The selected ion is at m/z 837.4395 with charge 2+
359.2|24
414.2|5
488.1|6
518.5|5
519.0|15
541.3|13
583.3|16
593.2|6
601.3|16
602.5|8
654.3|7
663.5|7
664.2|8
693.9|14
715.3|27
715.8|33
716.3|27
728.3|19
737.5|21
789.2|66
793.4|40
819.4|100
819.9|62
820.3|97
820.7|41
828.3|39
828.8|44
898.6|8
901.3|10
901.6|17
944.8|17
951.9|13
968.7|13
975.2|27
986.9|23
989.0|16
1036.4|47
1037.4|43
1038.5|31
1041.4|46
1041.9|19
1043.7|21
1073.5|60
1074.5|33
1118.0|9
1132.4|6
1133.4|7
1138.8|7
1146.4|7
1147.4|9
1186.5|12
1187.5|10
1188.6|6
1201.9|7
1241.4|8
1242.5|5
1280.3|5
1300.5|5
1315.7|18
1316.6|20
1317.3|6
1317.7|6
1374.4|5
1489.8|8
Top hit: EDDKIGDLNFLIGPK
Confidence in the match: very strong, 98%
Modified residues: none
Calculated mass: 1672.8672 Da
Precursor mass error: -1.6 ppm
Bonds covered: 6 of 14
From protein: General transcription and DNA repair factor IIH helicase/translocase subunit XPB/SSL2 (SSL2, Q00578)
Protein positions: 520-534
Organism: Saccharomyces cerevisiae
Residues whose order the peaks leave open: E1-D2, D3-K4, G6-D7, L8-F10, I12-K15
Interpreted peaks: y4+ (414.2); b4+ (488.1); b5-H2O+ (583.3); b5+ (601.3); y13++ (715.3); parent-H2O++ (828.8); y8+ (901.6); y10+ (1073.5); y10+ iso1 (1074.5); b10+ (1147.4); y11+ (1186.5); y11+ iso1 (1187.5)

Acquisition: The material is from Saccharomyces cerevisiae. Protease used: trypsin. Acquisition instrument: Orbitrap Eclipse. MS2 resolution: low (0.5 m/z tolerance).